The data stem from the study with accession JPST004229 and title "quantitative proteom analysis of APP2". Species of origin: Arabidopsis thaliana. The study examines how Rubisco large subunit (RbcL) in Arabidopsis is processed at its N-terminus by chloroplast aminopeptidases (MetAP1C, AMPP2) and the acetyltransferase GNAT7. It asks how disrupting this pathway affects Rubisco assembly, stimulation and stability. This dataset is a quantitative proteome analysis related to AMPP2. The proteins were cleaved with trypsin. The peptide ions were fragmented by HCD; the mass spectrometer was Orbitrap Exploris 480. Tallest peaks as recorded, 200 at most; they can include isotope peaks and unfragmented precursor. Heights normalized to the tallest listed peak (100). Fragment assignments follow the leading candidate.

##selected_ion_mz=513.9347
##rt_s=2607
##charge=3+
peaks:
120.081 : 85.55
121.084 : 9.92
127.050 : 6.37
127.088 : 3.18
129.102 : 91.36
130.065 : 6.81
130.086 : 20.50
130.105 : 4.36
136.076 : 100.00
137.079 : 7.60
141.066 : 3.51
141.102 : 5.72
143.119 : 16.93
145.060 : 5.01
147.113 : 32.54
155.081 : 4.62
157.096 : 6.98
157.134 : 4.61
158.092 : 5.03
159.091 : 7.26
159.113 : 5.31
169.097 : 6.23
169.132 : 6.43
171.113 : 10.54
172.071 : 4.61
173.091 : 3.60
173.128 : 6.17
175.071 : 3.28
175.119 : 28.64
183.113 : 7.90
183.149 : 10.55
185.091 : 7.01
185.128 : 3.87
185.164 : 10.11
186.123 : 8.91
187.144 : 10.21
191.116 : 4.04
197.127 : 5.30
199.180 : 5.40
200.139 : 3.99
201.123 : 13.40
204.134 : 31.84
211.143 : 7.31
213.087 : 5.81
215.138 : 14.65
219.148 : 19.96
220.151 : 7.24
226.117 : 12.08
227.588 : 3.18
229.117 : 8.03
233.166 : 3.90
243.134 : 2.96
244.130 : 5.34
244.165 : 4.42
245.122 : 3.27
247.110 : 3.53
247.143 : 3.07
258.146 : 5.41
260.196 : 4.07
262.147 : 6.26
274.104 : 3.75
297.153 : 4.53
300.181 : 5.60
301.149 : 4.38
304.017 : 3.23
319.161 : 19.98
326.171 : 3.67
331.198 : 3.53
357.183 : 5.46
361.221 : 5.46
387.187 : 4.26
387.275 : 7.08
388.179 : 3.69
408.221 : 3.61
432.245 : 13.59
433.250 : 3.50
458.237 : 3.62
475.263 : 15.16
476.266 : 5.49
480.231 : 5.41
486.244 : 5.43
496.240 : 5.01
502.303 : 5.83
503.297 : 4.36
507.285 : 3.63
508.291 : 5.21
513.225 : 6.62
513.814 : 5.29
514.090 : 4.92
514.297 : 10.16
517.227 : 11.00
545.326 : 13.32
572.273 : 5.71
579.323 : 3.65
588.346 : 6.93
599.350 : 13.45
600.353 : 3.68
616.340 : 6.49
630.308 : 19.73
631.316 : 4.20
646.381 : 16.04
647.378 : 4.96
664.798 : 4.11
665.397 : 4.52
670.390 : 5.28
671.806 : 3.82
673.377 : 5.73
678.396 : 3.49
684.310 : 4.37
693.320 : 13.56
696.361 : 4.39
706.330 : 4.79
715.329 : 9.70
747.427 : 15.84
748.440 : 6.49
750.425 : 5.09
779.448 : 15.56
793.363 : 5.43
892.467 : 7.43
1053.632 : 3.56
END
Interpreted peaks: 136.076: immonium Y | 129.102: y1-H2O | 147.113: y1 | 204.134: y2 | 130.086: y1-NH3 | 319.161: y3 | 630.308: b6 | 646.381: y6 | 747.427: y7 | 432.245: y4 | 545.326: y5 | 226.117: b2-H2O | 517.227: b5 | 186.123: y2-H2O | 137.079: immonium Y M+1 | 892.467: y8-H2O | 793.363: b7 | 244.130: b2 | 301.149: b3 | 130.105: y1-H2O M+1 | 387.187: int GSEL | 631.316: b6 M+1 | 274.104: int GSE | 388.179: b4 | 433.250: y4 M+1
Plausible peptides:
1. DKGSELYTTLIDGK, 0.99
Mods: none
Elemental formula: C67H110N16O25
Monoisotopic mass: 1538.7828 Da
Intensity explained: 40%
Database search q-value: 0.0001
Observed mass: 1538.782 Da